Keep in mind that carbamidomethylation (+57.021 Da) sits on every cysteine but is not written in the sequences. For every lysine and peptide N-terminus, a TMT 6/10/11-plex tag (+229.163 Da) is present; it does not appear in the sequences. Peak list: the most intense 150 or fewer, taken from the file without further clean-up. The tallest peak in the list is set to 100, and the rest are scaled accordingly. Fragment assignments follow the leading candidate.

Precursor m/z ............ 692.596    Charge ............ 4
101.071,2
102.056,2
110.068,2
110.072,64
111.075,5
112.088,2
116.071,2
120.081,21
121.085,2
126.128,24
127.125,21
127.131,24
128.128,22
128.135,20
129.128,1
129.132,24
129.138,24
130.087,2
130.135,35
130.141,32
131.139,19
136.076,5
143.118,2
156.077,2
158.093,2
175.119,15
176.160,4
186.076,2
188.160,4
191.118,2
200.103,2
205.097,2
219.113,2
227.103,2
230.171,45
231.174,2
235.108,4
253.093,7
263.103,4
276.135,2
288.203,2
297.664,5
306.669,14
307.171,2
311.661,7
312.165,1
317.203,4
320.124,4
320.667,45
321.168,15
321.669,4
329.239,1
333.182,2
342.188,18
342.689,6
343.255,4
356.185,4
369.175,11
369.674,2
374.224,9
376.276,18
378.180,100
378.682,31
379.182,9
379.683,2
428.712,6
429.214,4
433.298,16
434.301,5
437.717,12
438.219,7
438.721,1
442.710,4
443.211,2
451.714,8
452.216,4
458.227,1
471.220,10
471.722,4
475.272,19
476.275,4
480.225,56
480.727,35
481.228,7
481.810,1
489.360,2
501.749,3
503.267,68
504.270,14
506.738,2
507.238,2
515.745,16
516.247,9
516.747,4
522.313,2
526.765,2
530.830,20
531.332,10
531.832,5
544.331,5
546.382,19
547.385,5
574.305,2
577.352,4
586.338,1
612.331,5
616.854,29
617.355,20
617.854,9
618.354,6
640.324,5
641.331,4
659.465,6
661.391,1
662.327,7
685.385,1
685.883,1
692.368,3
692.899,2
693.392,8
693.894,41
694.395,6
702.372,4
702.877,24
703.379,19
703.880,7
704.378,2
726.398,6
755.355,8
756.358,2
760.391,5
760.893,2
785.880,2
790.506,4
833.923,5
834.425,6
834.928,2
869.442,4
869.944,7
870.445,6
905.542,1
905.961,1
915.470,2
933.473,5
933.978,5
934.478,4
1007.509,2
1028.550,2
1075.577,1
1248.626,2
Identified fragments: 376.28 = y1; 433.30 = y2; 546.38 = y3; 659.47 = y4; 790.51 = y5; 530.83 = y7^2; 616.85 = y9^2; 702.88 = y11^2; 760.39 = y12^2; 833.92 = y13^2; 869.44 = y14^2; 933.47 = y16^2; 317.20 = b1; 374.22 = b2; 503.27 = b3; 640.32 = b4; 320.67 = b4^2; 755.36 = b5; 378.18 = b5^2; 451.71 = b6^2; 480.23 = b7^2; 515.75 = b8^2; 522.31 = y7-17^2; 311.66 = b4-18^2; 369.18 = b5-18^2; 442.71 = b6-18^2; 471.22 = b7-18^2; 506.74 = b8-18^2; 475.27 = a3; 612.33 = a4; 191.12 = int(AF-28); 200.10 = int(GAA); 205.10 = int(FG); 219.11 = int(AF); 235.11 = int(DF-28); 253.09 = int(HD); 263.10 = int(DF); 276.14 = int(FGA); 320.12 = int(DFG); 102.06 = imm E; 110.07 = imm H; 112.09 = imm R-17; 120.08 = imm F; 230.17 = tag ion; 126.13 = tag reporter; 127.13 = tag reporter; 127.13 = tag reporter; 128.13 = tag reporter; 128.14 = tag reporter; 129.13 = tag reporter; 129.13 = tag reporter; 129.14 = tag reporter; 130.14 = tag reporter; 130.14 = tag reporter; 131.14 = tag reporter; 111.08 = imm H M+1; 121.09 = imm F M+1; 231.17 = tag ion M+1; 312.17 = b4-18^2 M+1; 321.17 = b4^2 M+1; 321.67 = b4^2 M+2; 369.67 = b5-18^2 M+1; 378.68 = b5^2 M+1; 379.18 = b5^2 M+2; 379.68 = b5^2 M+3; 434.30 = y2 M+1; 443.21 = b6-18^2 M+1; 452.22 = b6^2 M+1; 471.72 = b7-18^2 M+1; 476.28 = a3 M+1; 480.73 = b7^2 M+1; 481.23 = b7^2 M+2; 504.27 = b3 M+1; 507.24 = b8-18^2 M+1; 516.25 = b8^2 M+1; 516.75 = b8^2 M+2; 531.33 = y7^2 M+1; 531.83 = y7^2 M+2; 547.39 = y3 M+1; 617.36 = y9^2 M+1; 617.85 = y9^2 M+2; 618.35 = y9^2 M+3; 641.33 = b4 M+1; 703.38 = y11^2 M+1; 703.88 = y11^2 M+2; 704.38 = y11^2 M+3; 756.36 = b5 M+1; 760.89 = y12^2 M+1; 834.43 = y13^2 M+1; 834.93 = y13^2 M+2; 869.94 = y14^2 M+1; 870.45 = y14^2 M+2; 933.98 = y16^2 M+1; 934.48 = y16^2 M+2
Matches:
* SGEHDFGAAFDGDGDRNMILGK [99%]
Modifications: only the fixed ones
Formula: C113[13C]8H185N31[15N]2O39S
Monoisotopic mass: 2766.3437 Da
Matched intensity: 83%
Bonds covered: 18 of 21
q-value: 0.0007
From protein: Phosphoglucomutase-1 (Pgm1, Q9D0F9)
Location: 278-299
Protein's organism: Mus musculus
Precursor neutral mass: 2766.355 Da
Order taken from the database: G12-D13, G14-D15, R16-N17

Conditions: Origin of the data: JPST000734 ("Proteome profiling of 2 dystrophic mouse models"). The sample was taken from Mus musculus. The sample: strain: C57BL/6 background; material: tibialis anterior muscle; health: mixed: healthy and Duchenne muscular dystrophy models; time: 80 weeks of age; multiplexed genotypes: wild type, mdx, mdx52 (3 mice each); fraction: IEF fraction 39. Cleaved with trypsin. Mass spectrometer Q Exactive, fragmentation HCD.